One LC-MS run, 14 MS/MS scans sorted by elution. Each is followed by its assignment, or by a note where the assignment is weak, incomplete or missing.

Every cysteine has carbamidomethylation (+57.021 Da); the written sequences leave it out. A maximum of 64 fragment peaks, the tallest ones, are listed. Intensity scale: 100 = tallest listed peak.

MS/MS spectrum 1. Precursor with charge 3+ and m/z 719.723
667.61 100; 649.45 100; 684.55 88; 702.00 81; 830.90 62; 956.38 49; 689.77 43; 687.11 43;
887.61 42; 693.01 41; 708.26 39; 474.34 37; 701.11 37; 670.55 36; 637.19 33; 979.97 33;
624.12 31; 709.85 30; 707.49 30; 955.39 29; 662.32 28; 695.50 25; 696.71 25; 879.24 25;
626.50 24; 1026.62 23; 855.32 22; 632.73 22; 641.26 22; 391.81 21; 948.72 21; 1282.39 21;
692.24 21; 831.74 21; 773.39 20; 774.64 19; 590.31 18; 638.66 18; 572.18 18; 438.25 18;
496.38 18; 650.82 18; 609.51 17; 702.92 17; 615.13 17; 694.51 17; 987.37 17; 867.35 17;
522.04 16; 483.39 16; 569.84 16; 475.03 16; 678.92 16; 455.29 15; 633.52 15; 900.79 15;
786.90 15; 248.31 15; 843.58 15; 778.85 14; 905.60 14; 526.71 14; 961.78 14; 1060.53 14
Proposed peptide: KAAILN(deam)SANAAAANTTAKPETK - strong or KAAILNSAN(deam)AAAANTTAKPETK - very weak
The site of the modification is ambiguous.
Chemical formula: C91H157N27O33
Calculated mass: 2156.1437 Da
Matched intensity: 22%
Backbone bonds with an ion: 13 of 21
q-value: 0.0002
Annotation, taking the likeliest candidate: 830.90 is y(17) 2+, 887.61 is y(18) 2+, 474.34 is y(4), 637.19 is y(13) 2+, 979.97 is y(20) 2+, 955.39 is b(10) or b(20) 2+, 1026.62 is b(11), 692.24 is b(15) 2+, 773.39 is y(16) 2+, 774.64 is y(7), 438.25 is y(8) 2+, 694.51 is y(14) 2+, 248.31 is y(2), 778.85 is b(17) 2+, 1060.53 is y(10)

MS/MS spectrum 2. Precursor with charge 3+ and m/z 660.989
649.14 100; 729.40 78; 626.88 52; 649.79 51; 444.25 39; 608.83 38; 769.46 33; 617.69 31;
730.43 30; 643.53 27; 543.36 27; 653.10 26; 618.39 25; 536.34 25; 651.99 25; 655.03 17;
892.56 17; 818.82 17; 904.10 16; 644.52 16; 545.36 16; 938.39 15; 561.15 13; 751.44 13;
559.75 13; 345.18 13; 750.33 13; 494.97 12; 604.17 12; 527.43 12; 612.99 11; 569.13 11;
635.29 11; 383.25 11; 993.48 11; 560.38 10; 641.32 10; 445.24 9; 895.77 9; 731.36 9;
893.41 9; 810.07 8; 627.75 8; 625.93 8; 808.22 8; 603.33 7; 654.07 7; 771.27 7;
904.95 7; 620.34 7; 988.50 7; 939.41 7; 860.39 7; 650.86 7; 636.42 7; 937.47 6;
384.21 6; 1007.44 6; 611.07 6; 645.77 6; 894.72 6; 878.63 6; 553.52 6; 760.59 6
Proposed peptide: EEKDSEAAQTYAN(deam)VVAVR - strong
Chemical formula: C83H133N23O33
Calculated mass: 1979.9436 Da
Matched intensity: 44%
Backbone bonds with an ion: 8 of 17
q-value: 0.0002
Annotation: 729.40 is y(7), 626.88 is b(11) 2+, 444.25 is y(4), 769.46 is b(14) 2+, 730.43 is y(7) M+1, 543.36 is y(5), 536.34 is b(10)-H2O 2+, 655.03 is precursor-H2O 3+, 892.56 is y(8), 818.82 is b(15) 2+, 904.10 is b(17) 2+, 545.36 is b(10) 2+, 561.15 is y(10) 2+ or a(5), 345.18 is y(3), 494.97 is b(9) 2+, 993.48 is y(9), 641.32 is y(6)-NH3, 445.24 is y(4) M+1, 893.41 is y(8) M+1, 810.07 is b(15)-H2O 2+, 771.27 is b(7)-H2O, 988.50 is b(9), 860.39 is b(8)

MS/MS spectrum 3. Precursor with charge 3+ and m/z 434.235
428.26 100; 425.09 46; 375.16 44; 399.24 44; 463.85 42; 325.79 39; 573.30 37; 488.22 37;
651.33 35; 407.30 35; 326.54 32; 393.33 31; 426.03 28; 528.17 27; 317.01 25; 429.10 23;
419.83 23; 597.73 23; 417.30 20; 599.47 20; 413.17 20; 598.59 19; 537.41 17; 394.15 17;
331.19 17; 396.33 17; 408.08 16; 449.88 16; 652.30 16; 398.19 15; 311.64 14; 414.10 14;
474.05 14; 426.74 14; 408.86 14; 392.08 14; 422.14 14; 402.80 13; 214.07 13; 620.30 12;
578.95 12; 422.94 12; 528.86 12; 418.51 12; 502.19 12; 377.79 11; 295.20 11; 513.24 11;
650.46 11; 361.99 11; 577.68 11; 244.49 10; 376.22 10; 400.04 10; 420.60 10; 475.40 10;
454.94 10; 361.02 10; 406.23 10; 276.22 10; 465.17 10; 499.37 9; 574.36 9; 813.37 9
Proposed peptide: GVHIN(deam)GAYLVEK - moderate
Annotation: 428.26 is precursor-H2O 3+, 375.16 is y(3), 463.85 is b(9) 2+, 325.79 is b(7) 2+, 573.30 is y(10) 2+, 488.22 is y(4), 651.33 is y(5), 407.30 is b(8) 2+ or b(4), 652.30 is y(5) M+1, 513.24 is b(10) 2+, 361.99 is y(6) 2+, 577.68 is b(11) 2+, 376.22 is y(3) M+1, 276.22 is y(2), 813.37 is b(8)

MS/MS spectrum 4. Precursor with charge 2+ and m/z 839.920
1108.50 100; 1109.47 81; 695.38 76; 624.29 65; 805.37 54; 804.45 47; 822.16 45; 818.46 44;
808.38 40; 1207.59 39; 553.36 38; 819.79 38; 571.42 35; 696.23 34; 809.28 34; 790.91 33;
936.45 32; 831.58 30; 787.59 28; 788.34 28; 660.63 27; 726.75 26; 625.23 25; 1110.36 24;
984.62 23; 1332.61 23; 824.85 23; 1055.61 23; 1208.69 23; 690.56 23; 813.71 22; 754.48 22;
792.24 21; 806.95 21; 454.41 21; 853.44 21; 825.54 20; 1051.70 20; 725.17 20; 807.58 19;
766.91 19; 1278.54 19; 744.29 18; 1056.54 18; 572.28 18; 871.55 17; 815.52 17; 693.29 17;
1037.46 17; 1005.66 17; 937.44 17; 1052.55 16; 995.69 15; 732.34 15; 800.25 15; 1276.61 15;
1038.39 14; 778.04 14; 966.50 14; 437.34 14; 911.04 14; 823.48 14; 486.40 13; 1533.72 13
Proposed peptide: Q(deam)VATAVGDGAIAGYGAEK - very strong
Chemical formula: C72H115N19O27
Calculated mass: 1677.8210 Da
Matched intensity: 48%
Backbone bonds with an ion: 10 of 17
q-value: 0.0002
Annotation: 1108.50 is y(12), 1109.47 is y(12) M+1, 695.38 is y(7), 624.29 is y(6), 808.38 is y(8), 1207.59 is y(13), 553.36 is b(6)-H2O, 571.42 is b(6), 696.23 is y(7) M+1, 936.45 is y(10), 625.23 is y(6) M+1, 984.62 is b(11), 1332.61 is b(15), 1055.61 is b(12), 1208.69 is y(13) M+1, 690.56 is y(15) 2+, 853.44 is b(10)-H2O, 1278.54 is y(14), 1056.54 is b(12) M+1, 572.28 is b(6) M+1, 871.55 is b(10), 1037.46 is b(12)-H2O, 937.44 is y(10) M+1, 800.25 is b(9), 966.50 is b(11)-H2O

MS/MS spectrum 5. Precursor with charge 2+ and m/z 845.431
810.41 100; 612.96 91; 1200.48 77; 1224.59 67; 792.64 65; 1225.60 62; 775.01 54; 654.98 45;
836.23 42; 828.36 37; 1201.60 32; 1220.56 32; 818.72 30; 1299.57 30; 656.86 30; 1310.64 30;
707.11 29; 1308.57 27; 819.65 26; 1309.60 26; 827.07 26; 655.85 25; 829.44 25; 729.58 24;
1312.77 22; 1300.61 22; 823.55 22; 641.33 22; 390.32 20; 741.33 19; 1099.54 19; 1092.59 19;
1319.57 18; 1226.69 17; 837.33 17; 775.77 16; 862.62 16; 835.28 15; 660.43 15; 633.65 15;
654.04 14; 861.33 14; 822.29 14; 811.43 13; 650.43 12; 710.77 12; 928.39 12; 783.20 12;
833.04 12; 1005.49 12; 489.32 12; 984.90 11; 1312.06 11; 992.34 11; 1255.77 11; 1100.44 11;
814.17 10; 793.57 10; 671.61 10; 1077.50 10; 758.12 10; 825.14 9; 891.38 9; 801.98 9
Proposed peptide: LYIVTN(deam)GVSSTQYSR at M+1 - very weak
Annotation: 1200.48 is y(11), 836.23 is precursor-H2O 2+, 828.36 is y(7), 1201.60 is y(11) M+1, 1299.57 is y(12), 707.11 is y(13) 2+, 829.44 is y(7) M+1, 1300.61 is y(12) M+1, 390.32 is b(3), 741.33 is y(6), 1099.54 is y(10), 654.04 is y(5), 861.33 is b(8), 650.43 is y(12) 2+, 489.32 is b(4), 1100.44 is y(10) M+1

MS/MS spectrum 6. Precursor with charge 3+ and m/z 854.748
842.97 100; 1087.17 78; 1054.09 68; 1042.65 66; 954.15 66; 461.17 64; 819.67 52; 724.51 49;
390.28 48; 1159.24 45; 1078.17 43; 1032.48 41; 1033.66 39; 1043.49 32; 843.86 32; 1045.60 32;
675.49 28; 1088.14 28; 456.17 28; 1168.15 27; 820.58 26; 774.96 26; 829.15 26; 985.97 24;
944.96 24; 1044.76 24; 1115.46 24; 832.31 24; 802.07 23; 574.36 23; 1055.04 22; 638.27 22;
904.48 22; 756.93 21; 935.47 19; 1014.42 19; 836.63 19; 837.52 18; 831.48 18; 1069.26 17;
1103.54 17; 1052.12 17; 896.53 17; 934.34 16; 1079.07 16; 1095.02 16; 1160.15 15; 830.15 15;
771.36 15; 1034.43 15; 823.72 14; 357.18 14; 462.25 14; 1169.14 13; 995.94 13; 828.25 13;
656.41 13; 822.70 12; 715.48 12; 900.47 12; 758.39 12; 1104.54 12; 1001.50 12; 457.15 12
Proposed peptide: NIEVSLDENTGN(deam)GSVQTQTLASQR - moderate or NIEVSLDENTGNGSVQ(deam)TQTLASQR - very weak
The site of the modification is ambiguous.
Annotation, taking the likeliest candidate: 1087.17 is b(21) 2+, 1054.09 is y(20) 2+, 1042.65 is b(20)-H2O 2+, 954.15 is y(18) 2+, 461.17 is y(4), 724.51 is y(14) 2+, 390.28 is y(3), 1078.17 is b(21)-H2O 2+, 1032.48 is y(9), 456.17 is b(4), 1168.15 is y(22) 2+, 774.96 is y(15) 2+, 985.97 is b(19)-H2O 2+, 1115.46 is b(10), 832.31 is y(16) 2+, 574.36 is y(5), 638.27 is y(12) 2+ or b(6)-H2O, 904.48 is y(8), 756.93 is b(15)-H2O 2+, 935.47 is b(18)-H2O 2+, 1014.42 is b(9), 1103.54 is y(21) 2+, 896.53 is y(17) 2+, 771.36 is b(7), 357.18 is b(3), 462.25 is y(4) M+1, 656.41 is b(6), 900.47 is b(8), 457.15 is b(4) M+1

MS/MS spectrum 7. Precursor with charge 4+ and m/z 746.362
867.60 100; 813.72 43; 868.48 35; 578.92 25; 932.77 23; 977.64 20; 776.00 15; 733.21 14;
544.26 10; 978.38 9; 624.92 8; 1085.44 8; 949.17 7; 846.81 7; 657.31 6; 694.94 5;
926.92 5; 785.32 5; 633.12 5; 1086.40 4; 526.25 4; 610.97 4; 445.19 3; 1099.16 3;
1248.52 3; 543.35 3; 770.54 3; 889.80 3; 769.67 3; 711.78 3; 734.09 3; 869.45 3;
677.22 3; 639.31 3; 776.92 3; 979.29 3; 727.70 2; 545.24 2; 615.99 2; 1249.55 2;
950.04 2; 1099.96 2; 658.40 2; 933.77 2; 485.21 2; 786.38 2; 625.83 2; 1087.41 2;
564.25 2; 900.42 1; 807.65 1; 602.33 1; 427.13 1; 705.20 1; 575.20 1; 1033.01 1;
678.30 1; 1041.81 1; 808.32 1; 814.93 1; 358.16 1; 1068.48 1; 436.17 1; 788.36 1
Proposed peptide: SVEEVLQDQGYPVNEEYTISVDPDKK at M+1 - very strong
Chemical formula: C130H201N31O49
Calculated mass: 2980.4189 Da
Matched intensity: 70%
Backbone bonds with an ion: 9 of 25
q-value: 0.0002
Annotation: 867.60 is y(15) 2+, 813.72 is y(21) 3+, 578.92 is y(15) 3+, 932.77 is y(24) 3+, 977.64 is y(17) 2+, 776.00 is y(20) 3+, 733.21 is y(19) 3+, 544.26 is b(5), 624.92 is b(11) 2+, 1085.44 is b(10), 949.17 is y(16) 2+, 657.31 is b(6), 785.32 is b(7), 1086.40 is b(10) M+1, 526.25 is b(5)-H2O, 445.19 is b(4), 1099.16 is y(19) 2+, 1248.52 is b(11), 639.31 is b(6)-H2O, 545.24 is b(5) M+1, 1249.55 is b(11) M+1, 658.40 is b(6) M+1, 786.38 is b(7) M+1, 900.42 is b(8)

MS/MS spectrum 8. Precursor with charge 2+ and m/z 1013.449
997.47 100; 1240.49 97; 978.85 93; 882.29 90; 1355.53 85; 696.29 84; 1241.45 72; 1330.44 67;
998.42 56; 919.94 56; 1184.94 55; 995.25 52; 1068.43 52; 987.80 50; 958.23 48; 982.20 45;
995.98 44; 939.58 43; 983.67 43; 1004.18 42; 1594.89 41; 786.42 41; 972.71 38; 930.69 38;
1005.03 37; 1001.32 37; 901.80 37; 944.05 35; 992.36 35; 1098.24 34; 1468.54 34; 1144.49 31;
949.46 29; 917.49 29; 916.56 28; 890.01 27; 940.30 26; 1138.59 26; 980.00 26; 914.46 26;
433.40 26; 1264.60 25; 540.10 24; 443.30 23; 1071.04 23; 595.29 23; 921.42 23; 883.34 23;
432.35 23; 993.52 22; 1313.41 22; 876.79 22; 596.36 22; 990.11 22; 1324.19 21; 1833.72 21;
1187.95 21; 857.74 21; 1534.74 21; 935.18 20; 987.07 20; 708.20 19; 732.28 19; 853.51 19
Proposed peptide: SLLDEIN(deam)GDADGETYEQR - very strong
Chemical formula: C83H128N22O37
Calculated mass: 2024.8811 Da
Matched intensity: 45%
Backbone bonds with an ion: 9 of 17
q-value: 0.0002
Annotation: 997.47 is y(8), 1240.49 is y(11), 882.29 is y(7), 1355.53 is y(12), 696.29 is y(5), 1241.45 is y(11) M+1, 1330.44 is b(13), 998.42 is y(8) M+1, 1068.43 is y(9), 958.23 is b(9), 1004.18 is precursor-H2O 2+, 1594.89 is b(15), 786.42 is b(7), 1468.54 is y(13), 1144.49 is b(11), 940.30 is b(9)-H2O, 540.10 is b(5)-H2O, 595.29 is y(4), 883.34 is y(7) M+1, 432.35 is y(3), 1313.41 is b(13)-NH3, 1833.72 is b(17)-H2O

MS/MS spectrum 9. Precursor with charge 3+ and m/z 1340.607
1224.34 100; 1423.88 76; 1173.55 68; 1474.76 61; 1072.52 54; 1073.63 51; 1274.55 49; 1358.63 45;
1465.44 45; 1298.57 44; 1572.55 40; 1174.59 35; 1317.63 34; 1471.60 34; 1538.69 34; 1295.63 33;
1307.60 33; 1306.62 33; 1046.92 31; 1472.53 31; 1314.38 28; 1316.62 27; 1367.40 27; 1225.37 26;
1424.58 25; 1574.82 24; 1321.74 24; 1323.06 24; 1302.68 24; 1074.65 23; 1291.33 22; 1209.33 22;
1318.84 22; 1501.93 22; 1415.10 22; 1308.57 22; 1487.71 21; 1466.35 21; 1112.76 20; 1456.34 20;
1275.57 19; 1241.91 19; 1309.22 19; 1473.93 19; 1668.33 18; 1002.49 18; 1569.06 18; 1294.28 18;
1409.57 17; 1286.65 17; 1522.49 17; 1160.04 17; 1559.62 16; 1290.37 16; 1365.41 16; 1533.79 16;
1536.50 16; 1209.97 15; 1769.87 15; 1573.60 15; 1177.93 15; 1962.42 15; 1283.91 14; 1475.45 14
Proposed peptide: HCGNIFGVVEDSGVTPVCCGDPM(ox)EVLTPNTVDAAQEK at M+1 - weak
Annotation: 1224.34 is y(22) 2+, 1423.88 is b(26) 2+, 1173.55 is y(11), 1072.52 is y(10), 1274.55 is y(23) 2+, 1572.55 is b(15), 1174.59 is y(11) M+1, 1317.63 is b(24) 2+, 1471.60 is b(14), 1472.53 is b(14) M+1, 1367.40 is b(25) 2+, 1286.65 is y(12), 1522.49 is b(28) 2+, 1573.60 is b(15) M+1

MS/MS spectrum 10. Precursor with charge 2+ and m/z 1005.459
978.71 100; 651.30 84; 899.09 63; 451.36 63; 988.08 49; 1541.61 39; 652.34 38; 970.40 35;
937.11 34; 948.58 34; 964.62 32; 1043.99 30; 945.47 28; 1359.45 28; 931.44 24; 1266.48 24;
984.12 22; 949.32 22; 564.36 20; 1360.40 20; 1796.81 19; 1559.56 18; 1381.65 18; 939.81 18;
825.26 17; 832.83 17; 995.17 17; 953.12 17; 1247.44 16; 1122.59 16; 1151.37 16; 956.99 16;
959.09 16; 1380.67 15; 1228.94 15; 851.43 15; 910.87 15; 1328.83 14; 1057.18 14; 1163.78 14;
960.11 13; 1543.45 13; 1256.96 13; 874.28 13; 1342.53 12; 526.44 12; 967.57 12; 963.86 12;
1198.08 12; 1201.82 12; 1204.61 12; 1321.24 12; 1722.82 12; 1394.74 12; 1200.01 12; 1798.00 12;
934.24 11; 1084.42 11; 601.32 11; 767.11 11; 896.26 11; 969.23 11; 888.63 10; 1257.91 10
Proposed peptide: NVN(deam)DWNDEEEISIYLR - weak or NVNDWN(deam)DEEEISIYLR - weak
The site of the modification is ambiguous.
Annotation, taking the likeliest candidate: 651.30 is y(5), 899.09 is y(14) 2+, 451.36 is y(3), 988.08 is b(8), 1541.61 is b(13)-H2O, 652.34 is y(5) M+1, 970.40 is b(8)-H2O, 948.58 is y(15) 2+, 1359.45 is b(11), 1266.48 is y(10), 564.36 is y(4), 1360.40 is b(11) M+1, 1796.81 is y(14), 1559.56 is b(13), 1151.37 is y(9), 1380.67 is y(11), 1342.53 is b(11)-NH3, 1722.82 is b(14), 1798.00 is y(14) M+1

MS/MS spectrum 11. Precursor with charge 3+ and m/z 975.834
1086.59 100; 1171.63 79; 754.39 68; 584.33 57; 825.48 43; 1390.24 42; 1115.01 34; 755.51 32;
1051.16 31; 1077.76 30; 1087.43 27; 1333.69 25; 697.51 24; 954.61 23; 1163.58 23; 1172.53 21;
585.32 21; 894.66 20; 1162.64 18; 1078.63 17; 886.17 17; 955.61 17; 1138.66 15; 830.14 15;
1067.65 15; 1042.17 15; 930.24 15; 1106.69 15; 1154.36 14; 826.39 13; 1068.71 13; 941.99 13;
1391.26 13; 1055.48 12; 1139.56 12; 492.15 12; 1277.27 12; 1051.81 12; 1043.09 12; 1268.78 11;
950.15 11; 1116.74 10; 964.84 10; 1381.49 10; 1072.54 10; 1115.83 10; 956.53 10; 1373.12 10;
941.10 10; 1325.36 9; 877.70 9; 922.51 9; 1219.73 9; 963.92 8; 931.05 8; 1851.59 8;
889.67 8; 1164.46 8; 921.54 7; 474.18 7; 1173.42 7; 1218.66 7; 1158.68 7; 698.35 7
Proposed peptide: YN(deam)GGVPKDELNNENLEALEAGLPNLLK - moderate or YNGGVPKDELNN(deam)ENLEALEAGLPNLLK - very weak or YNGGVPKDELNNEN(deam)LEALEAGLPNLLK - very weak or YNGGVPKDELN(deam)NENLEALEAGLPNLLK - very weak
The site of the modification is ambiguous.
Annotation, taking the likeliest candidate: 1086.59 is b(20) 2+, 1171.63 is b(22) 2+, 754.39 is y(7), 584.33 is y(5), 825.48 is y(8), 1390.24 is b(26) 2+, 1115.01 is b(21) 2+, 755.51 is y(7) M+1, 1051.16 is b(19) 2+, 1077.76 is b(20)-H2O 2+, 1333.69 is b(25) 2+, 697.51 is y(6), 954.61 is y(9), 585.32 is y(5) M+1, 894.66 is b(16) 2+, 1162.64 is b(22)-H2O 2+, 955.61 is y(9) M+1, 1138.66 is y(11), 830.14 is b(15) 2+, 1067.65 is y(10), 1042.17 is b(19)-H2O 2+, 930.24 is b(17) 2+, 826.39 is y(8) M+1, 1139.56 is y(11) M+1, 492.15 is b(5), 1277.27 is b(24) 2+, 474.18 is b(5)-H2O, 698.35 is y(6) M+1

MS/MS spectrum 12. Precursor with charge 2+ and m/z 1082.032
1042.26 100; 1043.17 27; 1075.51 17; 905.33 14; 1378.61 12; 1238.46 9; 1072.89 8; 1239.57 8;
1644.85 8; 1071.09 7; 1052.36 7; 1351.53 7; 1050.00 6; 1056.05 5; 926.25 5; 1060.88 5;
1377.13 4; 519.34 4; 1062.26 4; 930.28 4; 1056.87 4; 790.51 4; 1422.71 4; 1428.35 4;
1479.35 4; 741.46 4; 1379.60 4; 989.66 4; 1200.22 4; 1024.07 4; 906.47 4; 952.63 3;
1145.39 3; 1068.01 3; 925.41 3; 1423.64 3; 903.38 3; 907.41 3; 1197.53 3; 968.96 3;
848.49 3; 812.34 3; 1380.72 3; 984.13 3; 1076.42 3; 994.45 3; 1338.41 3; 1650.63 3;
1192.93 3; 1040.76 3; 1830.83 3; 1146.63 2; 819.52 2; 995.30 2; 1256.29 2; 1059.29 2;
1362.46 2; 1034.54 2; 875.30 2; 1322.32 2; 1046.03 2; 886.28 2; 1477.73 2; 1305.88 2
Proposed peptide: N(deam)GEIVNIALYGIDAAEGETGR - weak or NGEIVN(deam)IALYGIDAAEGETGR - very weak
The site of the modification is ambiguous.
Annotation, taking the likeliest candidate: 1075.51 is y(11), 905.33 is y(9), 1238.46 is y(12), 1072.89 is precursor-H2O 2+, 1239.57 is y(12) M+1, 1644.85 is b(16), 1351.53 is y(13), 519.34 is y(5), 790.51 is y(8), 1422.71 is y(14), 741.46 is b(7), 906.47 is y(9) M+1, 925.41 is b(9), 1423.64 is y(14) M+1, 812.34 is b(8), 1076.42 is y(11) M+1, 1830.83 is b(18)

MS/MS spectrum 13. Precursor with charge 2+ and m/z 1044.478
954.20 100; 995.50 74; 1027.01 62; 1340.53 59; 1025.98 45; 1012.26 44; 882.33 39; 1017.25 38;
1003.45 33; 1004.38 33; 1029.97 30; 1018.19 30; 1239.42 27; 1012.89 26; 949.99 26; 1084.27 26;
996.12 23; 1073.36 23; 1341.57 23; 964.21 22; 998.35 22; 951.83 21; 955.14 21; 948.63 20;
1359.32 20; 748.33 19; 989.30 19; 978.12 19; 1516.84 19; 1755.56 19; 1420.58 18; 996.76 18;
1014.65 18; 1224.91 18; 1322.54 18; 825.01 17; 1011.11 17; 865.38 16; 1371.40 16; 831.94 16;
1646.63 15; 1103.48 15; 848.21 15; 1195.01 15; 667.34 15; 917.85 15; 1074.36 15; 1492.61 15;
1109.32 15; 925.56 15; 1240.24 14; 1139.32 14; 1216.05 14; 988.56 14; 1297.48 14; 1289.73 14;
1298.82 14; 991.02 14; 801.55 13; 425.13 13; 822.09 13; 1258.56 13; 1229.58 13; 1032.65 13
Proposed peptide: WFGEDITEN(deam)INTELKDY - strong
Chemical formula: C94H134N20O34
Calculated mass: 2086.9371 Da
Matched intensity: 29%
Backbone bonds with an ion: 7 of 16
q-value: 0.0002
Annotation: 954.20 is b(16) 2+, 995.50 is y(8), 1340.53 is y(11), 882.33 is y(7), 1239.42 is y(10), 1341.57 is y(11) M+1, 748.33 is b(6), 1322.54 is y(11)-H2O, 865.38 is y(7)-NH3, 1646.63 is b(14)-NH3, 667.34 is y(5), 1240.24 is y(10) M+1, 425.13 is y(3)

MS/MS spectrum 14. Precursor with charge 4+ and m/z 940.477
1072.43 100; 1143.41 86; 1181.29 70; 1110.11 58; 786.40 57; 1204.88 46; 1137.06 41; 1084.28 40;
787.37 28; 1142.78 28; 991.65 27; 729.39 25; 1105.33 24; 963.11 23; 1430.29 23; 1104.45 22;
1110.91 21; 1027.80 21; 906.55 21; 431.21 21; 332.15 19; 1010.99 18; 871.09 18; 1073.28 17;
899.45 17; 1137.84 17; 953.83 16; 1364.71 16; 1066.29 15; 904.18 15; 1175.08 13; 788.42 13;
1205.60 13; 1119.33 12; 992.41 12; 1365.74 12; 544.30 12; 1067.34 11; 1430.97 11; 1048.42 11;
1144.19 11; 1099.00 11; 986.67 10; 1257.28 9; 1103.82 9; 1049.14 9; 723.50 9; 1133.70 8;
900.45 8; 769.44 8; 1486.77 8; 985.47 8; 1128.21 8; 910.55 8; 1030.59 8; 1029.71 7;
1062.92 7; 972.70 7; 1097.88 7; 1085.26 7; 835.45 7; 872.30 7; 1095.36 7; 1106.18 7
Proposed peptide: KAADTPDGLEDLKDSLAALEISEESEMIGNALVNAK at M+1 - strong
Chemical formula: C159H265N41O61S
Calculated mass: 3756.8615 Da
Matched intensity: 48%
Backbone bonds with an ion: 14 of 35
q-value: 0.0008
Annotation: 1072.43 is b(31) 3+, 1110.11 is b(32) 3+, 786.40 is y(8), 1204.88 is b(35) 3+, 1084.28 is b(21) 2+, 787.37 is y(8) M+1, 991.65 is b(28) 3+, 729.39 is y(7), 963.11 is b(19) 2+, 1430.29 is b(27) 2+, 1027.80 is b(20) 2+, 906.55 is b(18) 2+, 431.21 is y(4), 332.15 is y(3), 871.09 is b(17) 2+, 899.45 is y(9), 1364.71 is b(26) 2+, 544.30 is y(5), 900.45 is y(9) M+1, 1486.77 is b(28) 2+ or y(14)-H2O, 1030.59 is y(10), 835.45 is b(16) 2+, 1095.36 is b(11)-H2O

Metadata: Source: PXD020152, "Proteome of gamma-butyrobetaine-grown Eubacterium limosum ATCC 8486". The material is from Eubacterium limosum. The sample: strain: ATCC 8486; genome: CP019962.1; material: cells; treatment: gamma-butyrobetaine as growth substrate; dose: 50 mM; medium: defined anaerobic low salt medium. Cleavage enzyme: trypsin. Run on Orbitrap Fusion. Fragment tolerance: 0.5 m/z.